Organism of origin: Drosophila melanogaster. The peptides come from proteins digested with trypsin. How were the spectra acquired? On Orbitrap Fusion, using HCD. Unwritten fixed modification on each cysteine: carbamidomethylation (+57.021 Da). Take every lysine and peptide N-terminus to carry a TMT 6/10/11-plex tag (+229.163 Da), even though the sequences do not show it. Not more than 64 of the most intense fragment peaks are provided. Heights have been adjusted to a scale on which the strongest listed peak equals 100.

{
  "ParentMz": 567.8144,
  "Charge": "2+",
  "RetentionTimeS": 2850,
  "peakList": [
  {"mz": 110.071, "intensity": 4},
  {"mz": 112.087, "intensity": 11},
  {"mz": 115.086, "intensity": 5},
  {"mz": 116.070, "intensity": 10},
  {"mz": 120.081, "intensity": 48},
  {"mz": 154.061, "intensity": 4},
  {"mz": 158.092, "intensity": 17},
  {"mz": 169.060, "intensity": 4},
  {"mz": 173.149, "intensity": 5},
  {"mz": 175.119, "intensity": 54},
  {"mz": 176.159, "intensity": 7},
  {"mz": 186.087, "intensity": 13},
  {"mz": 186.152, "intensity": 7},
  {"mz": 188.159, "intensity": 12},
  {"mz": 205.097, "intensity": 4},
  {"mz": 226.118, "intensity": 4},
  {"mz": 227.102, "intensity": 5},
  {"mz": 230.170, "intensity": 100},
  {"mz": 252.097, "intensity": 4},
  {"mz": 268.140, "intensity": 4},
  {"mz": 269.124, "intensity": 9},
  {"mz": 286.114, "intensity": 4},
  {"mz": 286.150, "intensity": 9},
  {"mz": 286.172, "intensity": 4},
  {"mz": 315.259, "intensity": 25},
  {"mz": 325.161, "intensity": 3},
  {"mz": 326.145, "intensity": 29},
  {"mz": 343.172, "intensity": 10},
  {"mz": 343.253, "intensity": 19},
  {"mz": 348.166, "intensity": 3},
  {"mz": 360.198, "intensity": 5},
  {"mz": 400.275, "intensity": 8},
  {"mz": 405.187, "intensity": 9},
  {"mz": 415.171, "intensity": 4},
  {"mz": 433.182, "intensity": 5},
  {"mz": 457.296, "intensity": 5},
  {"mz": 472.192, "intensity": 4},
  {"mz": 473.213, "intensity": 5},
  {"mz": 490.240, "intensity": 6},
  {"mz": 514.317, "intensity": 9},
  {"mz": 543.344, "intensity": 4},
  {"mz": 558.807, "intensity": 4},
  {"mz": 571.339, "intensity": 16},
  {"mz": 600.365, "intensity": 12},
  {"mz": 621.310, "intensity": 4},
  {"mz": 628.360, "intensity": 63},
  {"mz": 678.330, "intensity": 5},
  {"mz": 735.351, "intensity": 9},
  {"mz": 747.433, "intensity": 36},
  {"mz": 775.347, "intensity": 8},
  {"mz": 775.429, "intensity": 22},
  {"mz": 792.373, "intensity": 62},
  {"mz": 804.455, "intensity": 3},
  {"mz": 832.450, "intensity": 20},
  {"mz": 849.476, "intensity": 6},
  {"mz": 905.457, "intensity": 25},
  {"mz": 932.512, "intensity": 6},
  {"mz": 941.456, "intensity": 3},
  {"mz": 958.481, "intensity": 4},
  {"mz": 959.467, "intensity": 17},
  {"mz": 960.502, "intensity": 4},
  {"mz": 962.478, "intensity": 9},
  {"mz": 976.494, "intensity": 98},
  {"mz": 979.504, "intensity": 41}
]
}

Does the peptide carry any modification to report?
Modifications to report: none.

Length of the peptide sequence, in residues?
Residue count: 10.

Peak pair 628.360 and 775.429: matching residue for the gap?
Between the peaks lies a gap of 147.069, matching phenylalanine (F), for which the residue mass is 147.068.

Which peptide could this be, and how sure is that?
LGGGGGFGQR
Probability correct: 0.99
Competing matches: none close

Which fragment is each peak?
- 112.087: imm. R-NH3
- 120.081: imm. F
- 158.092: y1-NH3
- 175.119: y1
- 186.087: internal GQ
- 205.097: internal GF
- 230.170: whole tag
- 286.150: y2-NH3
- 315.259: a1
- 343.172: y3-NH3
- 343.253: b1
- 360.198: y3
- 400.275: b2
- 457.296: b3
- 490.240: y4-NH3
- 514.317: b4
- 543.344: a5
- 558.807: parent-H2O^2
- 571.339: b5
- 600.365: a6
- 621.310: y6
- 628.360: b6
- 678.330: y7
- 735.351: y8
- 747.433: a7
- 775.347: y9-NH3
- 775.429: b7
- 792.373: y9
- 804.455: a8
- 832.450: b8
- 932.512: a9
- 960.502: b9